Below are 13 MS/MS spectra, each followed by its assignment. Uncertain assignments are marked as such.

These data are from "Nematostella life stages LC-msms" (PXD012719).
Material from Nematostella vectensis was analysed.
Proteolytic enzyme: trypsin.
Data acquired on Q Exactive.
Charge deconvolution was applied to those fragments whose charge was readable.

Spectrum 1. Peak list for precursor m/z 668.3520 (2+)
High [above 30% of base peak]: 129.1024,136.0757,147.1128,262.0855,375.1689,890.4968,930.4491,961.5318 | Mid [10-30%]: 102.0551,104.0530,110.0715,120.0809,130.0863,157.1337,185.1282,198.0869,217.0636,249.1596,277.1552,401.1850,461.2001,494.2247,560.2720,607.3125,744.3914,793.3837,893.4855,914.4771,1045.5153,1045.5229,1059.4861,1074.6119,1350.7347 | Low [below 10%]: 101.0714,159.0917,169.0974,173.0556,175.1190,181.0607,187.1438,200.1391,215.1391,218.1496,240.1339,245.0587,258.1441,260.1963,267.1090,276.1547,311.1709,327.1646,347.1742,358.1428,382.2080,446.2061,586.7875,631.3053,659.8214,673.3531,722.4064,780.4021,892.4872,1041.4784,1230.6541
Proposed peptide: M(+15.99)NLAPAYEVLAK (confidence 99%)
Calculated monoisotopic mass: 1334.6904 Da
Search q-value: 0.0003
Observed mass: 1334.689 Da
Assignments: 890.4968 y8, 262.0855 b2, 375.1689 b3, 136.0757 immonium Y, 961.5318 y9, 129.1024 y1-H2O, 147.1128 y1, 130.0863 y1-NH3, 157.1337 int. LA-CO, 104.0530 immonium M, 185.1282 int. LA, 560.2720 int. PAYEV, 461.2001 int. PAYE, 102.0551 immonium E, 198.0869 b2-CH4SO, 1074.6119 y10, 311.1709 b3-CH4SO, 358.1428 b3-NH3, 245.0587 b2-NH3, 446.2061 b4, 673.3531 int. PAYEVL, 169.0974 int. AP, 347.1742 a3, 382.2080 b4-CH4SO, 218.1496 y2, 722.4064 y6, 240.1339 int. APA, 200.1391 y2-H2O

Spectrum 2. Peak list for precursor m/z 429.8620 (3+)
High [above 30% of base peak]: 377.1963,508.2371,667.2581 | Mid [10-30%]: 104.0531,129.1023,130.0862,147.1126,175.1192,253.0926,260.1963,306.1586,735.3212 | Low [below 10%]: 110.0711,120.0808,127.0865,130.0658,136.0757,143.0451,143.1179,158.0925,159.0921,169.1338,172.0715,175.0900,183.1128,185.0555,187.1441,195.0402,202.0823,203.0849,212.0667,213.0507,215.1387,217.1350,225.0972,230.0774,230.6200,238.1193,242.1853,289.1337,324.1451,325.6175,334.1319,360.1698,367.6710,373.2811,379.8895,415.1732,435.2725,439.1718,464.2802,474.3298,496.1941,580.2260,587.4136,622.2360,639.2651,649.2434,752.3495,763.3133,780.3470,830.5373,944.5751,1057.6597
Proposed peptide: DHWGNGLMAMR (confidence 99%)
Calculated monoisotopic mass: 1286.5648 Da
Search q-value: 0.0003
Observed mass: 1286.564 Da
Assignments: 508.2371 y4, 377.1963 y3, 667.2581 b6, 104.0531 immonium M, 175.1192 y1, 253.0926 b2, 306.1586 y2, 649.2434 b6-H2O, 439.1718 b3, 289.1337 y2-NH3, 110.0711 immonium H, 780.3470 b7, 203.0849 int. MA, 158.0925 y1-NH3, 175.0900 int. MA-CO, 496.1941 b4, 334.1319 b6(2+), 159.0921 immonium W, 763.3133 b7-NH3, 415.1732 int. WGNG, 639.2651 a6, 752.3495 a7, 360.1698 y3-NH3, 225.0972 a2, 172.0715 int. GN, 325.6175 b6-NH3(2+), 324.1451 int. HW

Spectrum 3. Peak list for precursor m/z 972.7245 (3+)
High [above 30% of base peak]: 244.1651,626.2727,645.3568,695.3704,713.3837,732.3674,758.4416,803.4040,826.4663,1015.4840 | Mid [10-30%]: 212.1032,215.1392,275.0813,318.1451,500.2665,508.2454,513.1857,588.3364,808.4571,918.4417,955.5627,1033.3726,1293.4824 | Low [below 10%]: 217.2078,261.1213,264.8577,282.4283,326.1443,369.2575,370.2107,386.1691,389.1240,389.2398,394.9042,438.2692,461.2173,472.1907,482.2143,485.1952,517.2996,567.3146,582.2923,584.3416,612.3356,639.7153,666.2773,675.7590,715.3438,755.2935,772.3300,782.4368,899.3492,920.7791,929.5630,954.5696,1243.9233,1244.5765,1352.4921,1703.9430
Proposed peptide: TNC(+57.02)HISC(+57.02)C(+57.02)PYGYC(+57.02)NNPDAPNNYPK (confidence 90%)
Calculated monoisotopic mass: 2915.1520 Da
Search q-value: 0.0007
Observed mass: 2915.152 Da
Assignments: 1015.4840 y9, 803.4040 y7, 732.3674 y6, 244.1651 y2, 626.2727 b5, 513.1857 b4, 1033.3726 b8, 212.1032 int. NP, 508.2454 y9(2+), 918.4417 y8, 1293.4824 b10, 318.1451 int. PYG, 275.0813 int. NC(+57.02), 485.1952 a4, 261.1213 int. PY, 389.1240 int. C(+57.02)NN, 715.3438 y6-NH3, 326.1443 int. NNP, 675.7590 b11(2+)

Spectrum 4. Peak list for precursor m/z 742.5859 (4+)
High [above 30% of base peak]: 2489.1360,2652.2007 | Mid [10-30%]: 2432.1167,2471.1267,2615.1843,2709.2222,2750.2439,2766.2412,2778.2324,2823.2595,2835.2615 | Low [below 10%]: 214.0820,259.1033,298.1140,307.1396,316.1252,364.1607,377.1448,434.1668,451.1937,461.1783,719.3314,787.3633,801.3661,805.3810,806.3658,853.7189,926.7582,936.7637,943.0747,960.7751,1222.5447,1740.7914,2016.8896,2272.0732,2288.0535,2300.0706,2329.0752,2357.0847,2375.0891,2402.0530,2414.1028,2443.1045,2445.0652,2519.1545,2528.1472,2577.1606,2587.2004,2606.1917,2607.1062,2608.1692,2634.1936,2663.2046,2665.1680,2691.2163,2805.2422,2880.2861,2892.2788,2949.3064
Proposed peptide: SGNYNLM(+15.99)APSLSFNTKPWM(+15.99)WSTC(+57.02)SR (confidence 40%) / MTEDGPRC(+57.02)GITFQC(+57.02)GLARESYGFEGK as its M+1 isotope (confidence 5%) / another sequence or form (confidence 55%)
Another sequence also explains some of the peaks.
Observed mass: 2966.314 Da
Assignments under the best match: 2709.2222 y22, 2823.2595 y23, 2432.1167 y20, 2691.2163 y22-H2O, 2880.2861 y24, 2414.1028 y20-H2O, 2805.2422 y23-H2O, 960.7751 y24(3+), 2528.1472 b22-H2O, 259.1033 b3

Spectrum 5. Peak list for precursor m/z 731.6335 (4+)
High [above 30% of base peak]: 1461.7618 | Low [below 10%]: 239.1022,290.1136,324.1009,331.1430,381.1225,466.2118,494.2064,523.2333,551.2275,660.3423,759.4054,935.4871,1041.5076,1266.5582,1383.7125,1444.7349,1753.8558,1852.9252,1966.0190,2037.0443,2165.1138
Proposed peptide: RPDGNYSRPILNPSGEVIAQVADGNRK (confidence 90%)
Calculated monoisotopic mass: 2922.5060 Da
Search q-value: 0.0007
Observed mass: 2922.505 Da
Assignments: 1753.8558 b16, 1852.9252 b17, 660.3423 y6, 2037.0443 b19, 1383.7125 b12, 1966.0190 b18, 2165.1138 b20, 759.4054 y7

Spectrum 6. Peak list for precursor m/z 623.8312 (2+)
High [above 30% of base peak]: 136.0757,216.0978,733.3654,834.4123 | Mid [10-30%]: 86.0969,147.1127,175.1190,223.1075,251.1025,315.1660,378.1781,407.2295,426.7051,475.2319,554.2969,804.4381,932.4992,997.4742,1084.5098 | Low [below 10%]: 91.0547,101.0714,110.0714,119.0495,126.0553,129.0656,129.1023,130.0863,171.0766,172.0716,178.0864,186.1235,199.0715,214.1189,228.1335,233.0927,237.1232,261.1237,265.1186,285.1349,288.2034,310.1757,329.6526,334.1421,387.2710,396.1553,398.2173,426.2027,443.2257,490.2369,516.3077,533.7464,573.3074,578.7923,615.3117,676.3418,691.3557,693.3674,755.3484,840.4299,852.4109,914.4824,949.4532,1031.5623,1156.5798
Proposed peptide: TNVQLHFPYK (confidence 99%)
Calculated monoisotopic mass: 1245.6506 Da
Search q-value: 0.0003
Observed mass: 1245.648 Da
Assignments: 136.0757 immonium Y, 216.0978 b2, 407.2295 y3, 554.2969 y4, 147.1127 y1, 86.0969 immonium L/I, 932.4992 y7, 804.4381 y6, 315.1660 b3, 129.1023 y1-H2O, 676.3418 b6-NH3, 110.0714 immonium H, 1031.5623 y8, 691.3557 y5, 130.0863 y1-NH3, 310.1757 y2, 101.0714 immonium Q, 840.4299 b7, 228.1335 int. VQ, 443.2257 b4, 186.1235 int. NV-CO, 398.2173 int. LHF, 199.0715 b2-NH3, 573.3074 y9(2+), 426.2027 b4-NH3, 285.1349 int. HF, 261.1237 int. PY, 214.1189 int. NV, 693.3674 b6

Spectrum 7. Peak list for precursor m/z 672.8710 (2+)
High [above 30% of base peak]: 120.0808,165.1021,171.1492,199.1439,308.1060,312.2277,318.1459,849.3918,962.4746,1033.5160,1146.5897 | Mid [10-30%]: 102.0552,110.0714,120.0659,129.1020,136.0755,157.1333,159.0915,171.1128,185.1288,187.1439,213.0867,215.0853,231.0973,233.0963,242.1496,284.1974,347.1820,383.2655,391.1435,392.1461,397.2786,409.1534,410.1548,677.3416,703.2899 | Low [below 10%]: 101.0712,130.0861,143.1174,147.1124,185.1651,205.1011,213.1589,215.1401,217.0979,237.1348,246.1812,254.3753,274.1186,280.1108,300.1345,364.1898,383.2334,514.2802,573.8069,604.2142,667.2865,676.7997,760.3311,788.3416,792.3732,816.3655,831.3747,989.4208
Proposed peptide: VVLALGDYMHVK (confidence 99%)
Calculated monoisotopic mass: 1343.7271 Da
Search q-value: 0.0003
Observed mass: 1343.727 Da
Assignments: 199.1439 b2, 171.1492 a2, 849.3918 y7, 962.4746 y8, 1033.5160 y9, 1146.5897 y10, 312.2277 b3, 284.1974 int. VLA, 110.0714 immonium H, 185.1288 int. LA, 677.3416 y5, 157.1333 int. LA-CO, 242.1496 int. ALG, 383.2655 b4, 129.1020 y1-H2O, 397.2786 int. VLAL, 171.1128 int. LG, 136.0755 immonium Y, 213.1589 int. VL, 831.3747 y7-H2O, 573.8069 y10(2+), 130.0861 y1-NH3, 185.1651 int. VL-CO, 143.1174 int. LG-CO, 514.2802 y4, 246.1812 y2, 237.1348 int. HV, 147.1124 y1, 792.3732 y6

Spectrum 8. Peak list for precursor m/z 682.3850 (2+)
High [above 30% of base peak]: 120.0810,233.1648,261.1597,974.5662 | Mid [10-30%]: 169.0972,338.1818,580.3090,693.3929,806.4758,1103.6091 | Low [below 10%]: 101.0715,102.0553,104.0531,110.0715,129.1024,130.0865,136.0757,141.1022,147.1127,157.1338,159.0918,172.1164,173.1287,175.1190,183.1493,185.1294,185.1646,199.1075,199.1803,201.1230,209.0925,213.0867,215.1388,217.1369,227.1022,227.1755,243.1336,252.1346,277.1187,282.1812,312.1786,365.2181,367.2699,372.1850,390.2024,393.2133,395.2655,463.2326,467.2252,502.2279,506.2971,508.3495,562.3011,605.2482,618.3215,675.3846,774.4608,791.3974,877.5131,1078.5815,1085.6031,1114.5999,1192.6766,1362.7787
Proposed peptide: FLEPALILEYR (confidence 99%)
Calculated monoisotopic mass: 1362.7547 Da
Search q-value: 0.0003
Observed mass: 1362.755 Da
Assignments: 974.5662 y8, 233.1648 a2, 120.0810 immonium F, 261.1597 b2, 580.3090 y4, 1103.6091 y9, 693.3929 y5, 338.1818 y2, 806.4758 y6, 169.0972 int. PA, 877.5131 y7, 282.1812 int. PAL, 467.2252 y3, 175.1190 y1, 390.2024 b3, 136.0757 immonium Y, 243.1336 int. LE, 141.1022 int. PA-CO, 1085.6031 y9-H2O, 395.2655 int. PALI, 102.0553 immonium E, 215.1388 int. LE-CO, 227.1022 int. EP, 199.1803 int. LI-CO, 562.3011 y4-H2O, 199.1075 int. EP-CO, 157.1338 int. AL-CO, 675.3846 y5-H2O, 227.1755 int. LI, 209.0925 int. EP-H2O, 508.3495 int. PALIL, 185.1294 int. AL

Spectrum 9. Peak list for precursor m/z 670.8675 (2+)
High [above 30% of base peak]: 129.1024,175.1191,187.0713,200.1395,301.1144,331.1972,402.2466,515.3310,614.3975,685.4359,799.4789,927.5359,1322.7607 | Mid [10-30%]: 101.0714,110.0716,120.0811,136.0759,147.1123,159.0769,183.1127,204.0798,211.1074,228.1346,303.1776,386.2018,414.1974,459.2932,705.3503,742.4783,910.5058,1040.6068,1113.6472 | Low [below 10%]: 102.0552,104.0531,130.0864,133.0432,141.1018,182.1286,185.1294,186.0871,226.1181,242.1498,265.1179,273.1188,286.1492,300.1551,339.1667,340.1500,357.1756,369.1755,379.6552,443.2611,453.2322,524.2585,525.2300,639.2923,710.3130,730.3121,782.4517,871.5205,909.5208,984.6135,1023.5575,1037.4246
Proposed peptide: DANLQNAVIVQR (confidence 99%)
Calculated monoisotopic mass: 1339.7208 Da
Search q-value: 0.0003
Observed mass: 1339.720 Da
Assignments: 799.4789 y7, 927.5359 y8, 301.1144 b3, 515.3310 y4, 402.2466 y3, 685.4359 y6, 614.3975 y5, 175.1191 y1, 200.1395 int. NL-CO, 187.0713 b2, 303.1776 y2, 414.1974 b4, 159.0769 a2, 228.1346 int. NL, 101.0714 immonium Q, 910.5058 y8-NH3, 386.2018 a4, 525.2300 b5-NH3, 273.1188 a3, 186.0871 int. AN, 710.3130 b7-NH3, 242.1498 int. LQ, 782.4517 y7-NH3, 286.1492 y2-NH3

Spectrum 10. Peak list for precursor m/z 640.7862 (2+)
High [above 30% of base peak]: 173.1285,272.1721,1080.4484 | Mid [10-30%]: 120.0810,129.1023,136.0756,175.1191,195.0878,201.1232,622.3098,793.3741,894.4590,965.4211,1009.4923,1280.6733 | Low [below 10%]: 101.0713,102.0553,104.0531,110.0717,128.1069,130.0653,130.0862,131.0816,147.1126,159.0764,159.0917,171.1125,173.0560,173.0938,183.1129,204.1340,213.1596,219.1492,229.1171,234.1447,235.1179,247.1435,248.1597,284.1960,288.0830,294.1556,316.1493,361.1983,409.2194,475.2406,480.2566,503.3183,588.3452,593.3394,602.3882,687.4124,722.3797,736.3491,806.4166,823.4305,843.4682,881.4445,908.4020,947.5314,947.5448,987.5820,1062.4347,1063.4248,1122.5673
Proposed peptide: SLDGDGNFNWR (confidence 99%)
Calculated monoisotopic mass: 1279.5582 Da
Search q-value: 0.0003
Observed mass: 1279.558 Da
Assignments: 173.1285 a2, 1080.4484 y9, 793.3741 y6, 201.1232 b2, 965.4211 y8, 120.0810 immonium F, 175.1191 y1, 622.3098 y4, 159.0917 immonium W, 361.1983 y2, 475.2406 y3, 908.4020 y7, 229.1171 int. LD, 316.1493 b3, 736.3491 y5, 1063.4248 y9-NH3, 183.1129 b2-H2O, 173.0560 int. DG, 288.0830 int. DGD, 1062.4347 y9-H2O

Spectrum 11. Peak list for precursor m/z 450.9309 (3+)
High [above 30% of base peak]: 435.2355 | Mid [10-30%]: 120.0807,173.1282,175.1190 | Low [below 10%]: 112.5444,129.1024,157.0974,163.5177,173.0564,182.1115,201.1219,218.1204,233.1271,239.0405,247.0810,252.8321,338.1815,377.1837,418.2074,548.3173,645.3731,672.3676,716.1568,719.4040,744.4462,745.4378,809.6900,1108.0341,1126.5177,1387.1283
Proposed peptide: SLLTFAGLIPYR (confidence 90%)
Calculated monoisotopic mass: 1349.7707 Da
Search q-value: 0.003
Observed mass: 1349.771 Da
Assignments: 435.2355 y3, 173.1282 a2, 175.1190 y1, 120.0807 immonium F, 672.3676 b7-H2O, 218.1204 y3(2+), 338.1815 y2, 548.3173 y4, 201.1219 b2, 418.2074 y3-NH3, 377.1837 int. TFAG

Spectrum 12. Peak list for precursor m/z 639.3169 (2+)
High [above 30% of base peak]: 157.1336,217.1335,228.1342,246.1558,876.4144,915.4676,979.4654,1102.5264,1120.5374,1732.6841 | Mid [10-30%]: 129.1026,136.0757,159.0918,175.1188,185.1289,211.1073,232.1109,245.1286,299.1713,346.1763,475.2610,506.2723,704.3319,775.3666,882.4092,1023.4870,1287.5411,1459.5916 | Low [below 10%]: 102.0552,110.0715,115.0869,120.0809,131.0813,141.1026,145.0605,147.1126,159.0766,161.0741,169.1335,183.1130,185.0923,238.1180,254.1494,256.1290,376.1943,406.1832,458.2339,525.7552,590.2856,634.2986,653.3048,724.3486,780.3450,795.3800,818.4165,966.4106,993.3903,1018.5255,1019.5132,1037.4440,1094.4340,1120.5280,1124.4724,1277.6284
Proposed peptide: LNAPSAAM(+15.99)PYAR (confidence 99%)
Calculated monoisotopic mass: 1276.6234 Da
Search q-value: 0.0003
Observed mass: 1276.619 Da
Assignments: 979.4654 y9, 228.1342 b2, 246.1558 y2, 915.4676 y9-CH4SO, 506.2723 y4, 882.4092 y8, 175.1188 y1, 299.1713 b3, 136.0757 immonium Y, 211.1073 b2-NH3, 525.7552 y10(2+), 724.3486 y6, 1277.6284 prec, 818.4165 y8-CH4SO, 238.1180 int. APS-H2O, 653.3048 y5, 256.1290 int. APS, 795.3800 y7

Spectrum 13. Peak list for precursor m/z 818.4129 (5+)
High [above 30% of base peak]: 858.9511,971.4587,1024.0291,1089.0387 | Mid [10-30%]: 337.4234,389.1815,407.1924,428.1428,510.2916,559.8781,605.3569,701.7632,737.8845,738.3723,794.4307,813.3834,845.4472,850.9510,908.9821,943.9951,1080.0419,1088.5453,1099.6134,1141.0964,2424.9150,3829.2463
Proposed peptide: ELPLGPLPASSMSIEYGGLEC(+57.02)AVEIVENVEDAIAHIHK (confidence 60%) / another sequence or form (confidence 40%)
Observed mass: 4087.028 Da
Assignments: 858.9511 y15(2+), 1024.0291 y18(2+), 737.8845 y13(2+), 1080.0419 y19-NH3(2+), 1088.5453 y19(2+), 943.9951 y17(2+), 794.4307 y14(2+), 605.3569 y5, 510.2916 b5